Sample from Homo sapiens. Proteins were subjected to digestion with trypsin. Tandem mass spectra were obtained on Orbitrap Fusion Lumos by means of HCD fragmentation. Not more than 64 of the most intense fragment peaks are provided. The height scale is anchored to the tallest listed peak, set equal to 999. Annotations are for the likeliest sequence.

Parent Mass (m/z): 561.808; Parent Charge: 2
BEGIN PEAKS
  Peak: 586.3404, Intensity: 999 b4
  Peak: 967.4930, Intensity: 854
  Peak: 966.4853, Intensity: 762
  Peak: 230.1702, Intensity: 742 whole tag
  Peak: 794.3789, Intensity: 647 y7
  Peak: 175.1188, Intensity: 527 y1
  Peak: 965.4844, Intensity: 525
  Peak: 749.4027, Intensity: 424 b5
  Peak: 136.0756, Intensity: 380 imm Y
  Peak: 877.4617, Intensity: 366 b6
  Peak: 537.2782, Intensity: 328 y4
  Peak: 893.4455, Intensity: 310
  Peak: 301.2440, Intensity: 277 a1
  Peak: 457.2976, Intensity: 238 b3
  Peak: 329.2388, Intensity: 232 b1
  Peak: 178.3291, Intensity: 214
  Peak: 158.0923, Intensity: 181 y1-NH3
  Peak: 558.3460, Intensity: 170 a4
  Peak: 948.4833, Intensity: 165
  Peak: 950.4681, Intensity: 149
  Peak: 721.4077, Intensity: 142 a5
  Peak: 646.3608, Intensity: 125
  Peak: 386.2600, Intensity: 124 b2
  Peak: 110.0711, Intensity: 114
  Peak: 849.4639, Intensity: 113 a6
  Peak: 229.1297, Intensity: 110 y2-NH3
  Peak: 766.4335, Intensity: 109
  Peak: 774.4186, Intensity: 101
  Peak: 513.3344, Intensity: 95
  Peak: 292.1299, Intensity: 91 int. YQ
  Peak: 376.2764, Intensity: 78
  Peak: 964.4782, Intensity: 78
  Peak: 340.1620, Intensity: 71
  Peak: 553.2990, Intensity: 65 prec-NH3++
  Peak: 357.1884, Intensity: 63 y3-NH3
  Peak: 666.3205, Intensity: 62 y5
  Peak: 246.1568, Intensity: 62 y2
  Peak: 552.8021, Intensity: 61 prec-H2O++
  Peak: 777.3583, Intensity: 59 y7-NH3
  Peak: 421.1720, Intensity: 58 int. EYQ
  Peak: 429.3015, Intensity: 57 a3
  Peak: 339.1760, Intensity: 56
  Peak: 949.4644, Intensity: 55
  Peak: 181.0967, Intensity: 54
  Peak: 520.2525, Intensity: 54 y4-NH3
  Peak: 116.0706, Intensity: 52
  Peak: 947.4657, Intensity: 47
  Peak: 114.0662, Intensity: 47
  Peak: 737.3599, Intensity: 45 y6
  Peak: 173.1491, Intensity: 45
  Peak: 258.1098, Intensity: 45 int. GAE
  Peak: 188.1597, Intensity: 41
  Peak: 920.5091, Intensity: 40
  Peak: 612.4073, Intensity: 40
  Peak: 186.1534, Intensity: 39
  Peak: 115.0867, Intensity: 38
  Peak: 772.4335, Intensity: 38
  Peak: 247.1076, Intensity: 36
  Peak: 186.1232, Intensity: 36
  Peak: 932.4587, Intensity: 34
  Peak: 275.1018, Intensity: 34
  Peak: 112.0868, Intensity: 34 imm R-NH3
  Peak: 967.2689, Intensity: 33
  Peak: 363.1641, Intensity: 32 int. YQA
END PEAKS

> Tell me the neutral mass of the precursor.
The m/z less the proton mass (1.00728), all multiplied by 2, is 1121.601 Da.

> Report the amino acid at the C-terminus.
R (arginine).

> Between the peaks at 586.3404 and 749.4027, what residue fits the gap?
The spacing of 163.0623 matches tyrosine (Y), whose residue mass is 163.0633.

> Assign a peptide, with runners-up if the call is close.
(+229.16)-VGAEYQAR (prob. 0.99)

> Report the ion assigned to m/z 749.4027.
It is b5 at m/z 749.4027: the first 5 residues (VGAEY), charge 1+.

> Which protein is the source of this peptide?
REST corepressor 3 (RCOR3, Q9P2K3), residues 3 to 10.

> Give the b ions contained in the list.
b1, b2, b3, b4, b5 and b6.

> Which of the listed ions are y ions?
y1, y2, y4, y5, y6 and y7.